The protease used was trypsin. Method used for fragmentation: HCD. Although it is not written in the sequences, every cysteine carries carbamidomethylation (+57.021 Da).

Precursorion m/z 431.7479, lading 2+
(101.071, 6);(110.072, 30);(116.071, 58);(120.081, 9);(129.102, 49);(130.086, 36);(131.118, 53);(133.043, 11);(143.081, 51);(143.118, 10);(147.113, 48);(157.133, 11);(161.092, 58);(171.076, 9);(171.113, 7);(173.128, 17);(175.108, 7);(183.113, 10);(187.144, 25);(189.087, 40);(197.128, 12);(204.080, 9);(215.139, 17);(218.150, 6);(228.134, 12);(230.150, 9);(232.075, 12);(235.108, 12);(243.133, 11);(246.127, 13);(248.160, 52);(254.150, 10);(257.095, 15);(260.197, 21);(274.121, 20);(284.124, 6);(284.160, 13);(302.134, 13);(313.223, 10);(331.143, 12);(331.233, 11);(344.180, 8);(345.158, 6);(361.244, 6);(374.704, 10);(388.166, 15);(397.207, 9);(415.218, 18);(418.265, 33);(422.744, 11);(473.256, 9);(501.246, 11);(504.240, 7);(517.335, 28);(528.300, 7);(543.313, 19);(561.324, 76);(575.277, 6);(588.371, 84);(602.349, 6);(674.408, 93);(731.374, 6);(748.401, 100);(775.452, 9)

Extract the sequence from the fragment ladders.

Precursor (2+) at m/z 431.7479: neutral mass 861.481 Da.

Start at 19.018 (water plus a proton) and follow the y series from the C-terminus:
y1 147.113: +128.095 = K
y2 260.197: +113.084 = L/I
y3 331.233: +71.036 = A
y5 561.324: +230.091 = perhaps E + T, or M + V (order unknown)
y6 674.408: +113.084 = L/I
y7 775.452: +101.044 = T
How far from the last y ion to MH+? 87.04 = S

Sequence with mass gaps: STL[gap 230.091]ALK. L is written for L/I.

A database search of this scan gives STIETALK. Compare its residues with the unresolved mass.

230.091 Da is ET, whose residues add up to 230.090.
Calculated mass 861.481 Da; observed 861.481 Da.

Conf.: 98%
Annotated peaks: 674.41 y6 | 561.32 y5 | 161.09 a2 | 129.10 y1-H2O | 147.11 y1 | 189.09 b2 | 130.09 y1-NH3 | 260.20 y2 | 543.31 y5-H2O | 415.22 int IETA | 302.13 int ETA | 284.16 b3-H2O | 331.23 y3 | 422.74 parent-H2O^2 | 313.22 y3-H2O | 171.08 b2-H2O | 775.45 y7 | 344.18 int TIE | 284.12 int ETA-H2O
Probably co-isolated: ICAVGITK, 2+, precursor 431.25. Ions: 248.16 y2 | 274.12 b2 | 345.16 b3 | 361.24 y3 | 418.27 y4 | 501.25 b5 | 517.34 y5 | 588.37 y6 | 748.40 y7